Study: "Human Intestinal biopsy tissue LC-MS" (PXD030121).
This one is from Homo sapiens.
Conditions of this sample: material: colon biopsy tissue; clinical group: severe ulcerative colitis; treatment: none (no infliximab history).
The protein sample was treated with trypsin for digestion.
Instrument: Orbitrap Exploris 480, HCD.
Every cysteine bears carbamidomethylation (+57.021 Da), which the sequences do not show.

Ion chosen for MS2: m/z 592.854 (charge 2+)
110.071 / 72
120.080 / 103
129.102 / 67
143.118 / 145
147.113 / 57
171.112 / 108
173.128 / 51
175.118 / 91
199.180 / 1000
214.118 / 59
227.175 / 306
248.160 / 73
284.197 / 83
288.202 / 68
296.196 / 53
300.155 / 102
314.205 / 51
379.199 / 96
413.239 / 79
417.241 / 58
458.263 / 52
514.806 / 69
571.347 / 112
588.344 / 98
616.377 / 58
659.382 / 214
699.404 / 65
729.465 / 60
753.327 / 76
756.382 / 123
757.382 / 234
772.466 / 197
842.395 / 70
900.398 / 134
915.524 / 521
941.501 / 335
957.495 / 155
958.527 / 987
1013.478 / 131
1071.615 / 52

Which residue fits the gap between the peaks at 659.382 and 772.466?
The distance between the peaks is 113.084, which fits the residue mass of leucine or isoleucine (L/I), 113.084.

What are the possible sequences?
LIGELAK[Carbamyl]EIR (confidence 0.90)

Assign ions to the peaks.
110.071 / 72 [unassigned]
120.080 / 103 [unassigned]
129.102 / 67 [unassigned]
143.118 / 145 [internal IG-CO]
147.113 / 57 [unassigned]
171.112 / 108 [internal IG]
173.128 / 51 [unassigned]
175.118 / 91 [y1]
199.180 / 1000 [a2]
214.118 / 59 [unassigned]
227.175 / 306 [b2]
248.160 / 73 [unassigned]
284.197 / 83 [b3]
288.202 / 68 [y2]
296.196 / 53 [unassigned]
300.155 / 102 [internal IGE]
314.205 / 51 [unassigned]
379.199 / 96 [unassigned]
413.239 / 79 [b4]
417.241 / 58 [y3]
458.263 / 52 [unassigned]
514.806 / 69 [unassigned]
571.347 / 112 [unassigned]
588.344 / 98 [y4]
616.377 / 58 [unassigned]
659.382 / 214 [y5]
699.404 / 65 [unassigned]
729.465 / 60 [unassigned]
753.327 / 76 [unassigned]
756.382 / 123 [unassigned]
757.382 / 234 [unassigned]
772.466 / 197 [y6]
842.395 / 70 [unassigned]
900.398 / 134 [unassigned]
915.524 / 521 [unassigned]
941.501 / 335 [y8-NH3]
957.495 / 155 [unassigned]
958.527 / 987 [y8]
1013.478 / 131 [unassigned]
1071.615 / 52 [y9]

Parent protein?
Protein S100-A13 (S100A13, Q99584), residues 79 to 88.

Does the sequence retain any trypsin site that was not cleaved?
None.

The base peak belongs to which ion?
The ion observed at m/z 199.180 is a2. It represents the first 2 residues (LI), charge 1+, minus CO.